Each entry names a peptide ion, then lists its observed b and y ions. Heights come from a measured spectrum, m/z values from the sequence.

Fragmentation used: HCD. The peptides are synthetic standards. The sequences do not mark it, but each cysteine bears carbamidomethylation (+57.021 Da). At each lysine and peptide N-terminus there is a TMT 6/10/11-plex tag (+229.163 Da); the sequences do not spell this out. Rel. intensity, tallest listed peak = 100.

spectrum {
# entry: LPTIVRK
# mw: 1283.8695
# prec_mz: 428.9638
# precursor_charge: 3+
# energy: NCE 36
n	mz	rel_int	label
1	266.692	2	y2^2
2	316.226	3	y3^2
3	343.254	79	b1
4	372.768	4	y4^2
5	376.276	51	y1
6	440.307	3	b2
7	455.308	10	b6^2
8	471.819	100	y6^2
9	532.377	2	y2
10	541.355	70	b3
11	631.445	2	y3
12	654.439	35	b4
13	753.507	9	b5
14	845.577	2	y5
15	942.630	14	y6
}

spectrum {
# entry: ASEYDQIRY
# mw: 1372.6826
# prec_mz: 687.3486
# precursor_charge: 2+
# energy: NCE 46
n	mz	rel_int	label
1	182.081	4	y1
2	301.207	37	b1
3	338.182	15	y2
4	388.239	33	b2
5	451.266	5	y3
6	517.282	100	b3
7	579.325	34	y4
8	680.345	26	b4
9	694.352	12	y5
10	795.372	80	b5
11	857.415	5	y6
12	923.431	9	b6
13	1073.490	3	y8
}

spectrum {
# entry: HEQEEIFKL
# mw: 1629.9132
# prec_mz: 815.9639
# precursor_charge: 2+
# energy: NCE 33
n	mz	rel_int	label
1	367.229	100	b1
2	489.360	44	y2
3	496.272	80	b2
4	624.330	32	b3
5	636.428	68	y3
6	749.512	31	y4
7	750.417	99	b8^2
8	753.373	43	b4
9	878.555	30	y5
10	882.415	61	b5
11	995.500	40	b6
12	1007.597	24	y6
13	1135.656	39	y7
14	1142.568	26	b7
15	1264.699	45	y8
}

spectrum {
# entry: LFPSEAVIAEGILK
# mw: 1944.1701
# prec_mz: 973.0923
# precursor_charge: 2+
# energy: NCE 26
n	mz	rel_int	label
1	343.254	33	b1
2	490.323	100	b2
3	1455.862	67	y12
4	1456.825	33	b12
}

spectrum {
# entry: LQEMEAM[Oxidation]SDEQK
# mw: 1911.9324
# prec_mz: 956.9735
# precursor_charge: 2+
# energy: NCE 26
n	mz	rel_int	label
1	343.254	50	b1
2	376.276	100	y1
3	600.355	50	b3
4	633.377	100	y3
5	860.439	100	b5
6	1280.570	50	b9
}

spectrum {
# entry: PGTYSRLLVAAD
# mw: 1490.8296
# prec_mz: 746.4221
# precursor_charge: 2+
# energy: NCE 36
n	mz	rel_int	label
1	134.045	6	y1
2	205.082	17	y2
3	276.119	7	y3
4	384.244	8	b2
5	446.248	30	b6^2
6	485.292	17	b3
7	502.790	14	b7^2
8	559.332	48	b8^2
9	608.866	56	b9^2
10	644.385	93	b10^2
11	679.903	100	b11^2
12	735.387	4	b5
13	757.457	4	y7
14	844.489	7	y8
15	1004.573	4	b7
16	1007.552	13	y9
17	1108.600	8	y10
18	1117.657	4	b8
19	1165.621	15	y11
20	1216.725	4	b9
}

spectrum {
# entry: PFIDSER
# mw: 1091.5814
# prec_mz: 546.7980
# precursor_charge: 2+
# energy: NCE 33
n	mz	rel_int	label
1	175.119	62	y1
2	304.162	2	y2
3	391.194	100	y3
4	474.291	14	b2
5	506.221	4	y4
6	587.375	12	b3
7	619.305	4	y5
8	702.402	65	b4
9	766.373	4	y6
10	789.434	9	b5
11	918.477	19	b6
}

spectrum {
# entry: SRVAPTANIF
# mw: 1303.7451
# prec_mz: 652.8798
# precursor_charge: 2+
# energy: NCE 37
n	mz	rel_int	label
1	166.086	6	y1
2	279.170	4	y2
3	370.734	2	b5^2
4	421.258	11	b6^2
5	456.777	22	b7^2
6	473.303	4	b2
7	513.798	100	b8^2
8	570.340	9	b9^2
9	572.372	1	b3
10	643.409	6	b4
11	662.351	1	y6
12	841.509	7	b6
13	912.546	16	b7
14	1026.589	52	b8
}

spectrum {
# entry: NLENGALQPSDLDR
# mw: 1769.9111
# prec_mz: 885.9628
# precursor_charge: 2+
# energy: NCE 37
n	mz	rel_int	label
1	175.119	100	y1
2	290.146	7	y2
3	344.213	74	b1
4	403.230	83	y3
5	457.297	30	b2
6	518.257	6	y4
7	586.340	40	b3
8	700.383	12	b4
9	702.342	36	y6
10	757.404	17	b5
11	828.441	33	b6
12	830.400	8	y7
13	941.525	17	b7
14	943.484	9	y8
15	1014.521	5	y9
16	1069.584	15	b8
17	1071.543	57	y10
18	1185.586	9	y11
19	1314.628	6	y12
20	1368.696	2	b11
21	1427.713	4	y13
}

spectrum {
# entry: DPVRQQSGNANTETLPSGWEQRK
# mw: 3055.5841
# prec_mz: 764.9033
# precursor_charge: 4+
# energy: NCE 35
n	mz	rel_int	label
1	330.721	31	y3^2
2	345.197	100	b1
3	349.213	9	b4^2
4	376.276	22	y1
5	413.243	3	b5^2
6	442.250	6	b2
7	477.272	3	b6^2
8	516.793	3	y6^2
9	541.318	12	b3
10	549.299	3	b8^2
11	592.314	3	y13^3
12	606.320	16	b9^2
13	608.835	38	y8^2
14	641.839	12	b10^2
15	660.435	3	y3
16	665.377	6	y9^2
17	698.860	16	b11^2
18	715.901	9	y10^2
19	749.384	6	b12^2
20	780.423	6	y11^2
21	813.905	12	b13^2
22	830.946	3	y12^2
23	864.429	9	b14^2
24	1216.664	9	y8
}

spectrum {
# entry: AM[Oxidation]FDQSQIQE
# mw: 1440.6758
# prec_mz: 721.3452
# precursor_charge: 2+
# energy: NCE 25
n	mz	rel_int	label
1	148.060	3	y1
2	276.119	93	y2
3	389.203	34	y3
4	448.243	6	b2
5	517.262	3	y4
6	595.311	9	b3
7	604.294	2	y5
8	710.338	21	b4
9	838.397	44	b5
10	925.429	19	b6
11	1053.487	100	b7
12	1166.571	83	b8
}

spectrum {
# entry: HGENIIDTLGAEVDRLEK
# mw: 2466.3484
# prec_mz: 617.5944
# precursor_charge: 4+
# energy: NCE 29
n	mz	rel_int	label
1	277.150	3	b3^2
2	334.172	40	b4^2
3	367.229	2	b1
4	376.276	5	y1
5	387.755	7	y4^2
6	390.714	38	b5^2
7	424.251	1	b2
8	447.256	7	b6^2
9	494.803	4	y6^2
10	504.769	19	b7^2
11	553.293	5	b3
12	555.293	14	b8^2
13	559.324	6	y7^2
14	594.843	14	y8^2
15	618.402	23	y3
16	623.354	100	y9^2
17	640.346	2	b10^2
18	667.336	28	b4
19	679.896	23	y10^2
20	730.420	30	y11^2
21	780.420	32	b5
22	787.933	85	y12^2
23	844.475	29	y13^2
24	893.504	6	b6
25	901.017	1	y14^2
26	1008.531	4	b7
27	1109.579	2	b8
}

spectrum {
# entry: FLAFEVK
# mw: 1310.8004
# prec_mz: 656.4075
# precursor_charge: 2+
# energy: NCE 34
n	mz	rel_int	label
1	376.276	62	y1
2	377.239	100	b1
3	475.344	56	y2
4	490.323	71	b2
5	561.360	65	b3
6	604.387	33	y3
7	708.428	29	b4
8	751.455	51	y4
9	822.492	56	y5
10	837.471	43	b5
11	935.576	42	y6
12	936.539	21	b6
}

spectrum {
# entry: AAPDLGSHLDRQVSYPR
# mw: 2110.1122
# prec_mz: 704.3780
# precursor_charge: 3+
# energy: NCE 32
n	mz	rel_int	label
1	175.119	45	y1
2	218.121	2	y3^2
3	272.172	37	y2
4	301.207	69	b1
5	372.244	64	b2
6	435.235	9	y3
7	453.251	45	y7^2
8	489.764	13	b8^2
9	522.267	23	y4
10	546.306	5	b9^2
11	567.307	4	y9^2
12	584.324	100	b4
13	603.819	7	b10^2
14	621.336	16	y5
15	635.836	6	y10^2
16	679.352	3	y11^2
17	681.870	11	b11^2
18	697.408	11	b5
19	707.863	6	y12^2
20	745.899	6	b12^2
21	749.394	37	y6
22	754.430	21	b6
23	764.405	70	y13^2
24	795.433	9	b13^2
25	821.918	6	y14^2
26	838.950	12	b14^2
27	841.462	39	b7
28	870.445	22	y15^2
29	905.495	16	y7
30	905.963	12	y16^2
31	920.481	6	b15^2
32	969.008	15	b16^2
33	978.521	53	b8
34	1206.632	12	b10
}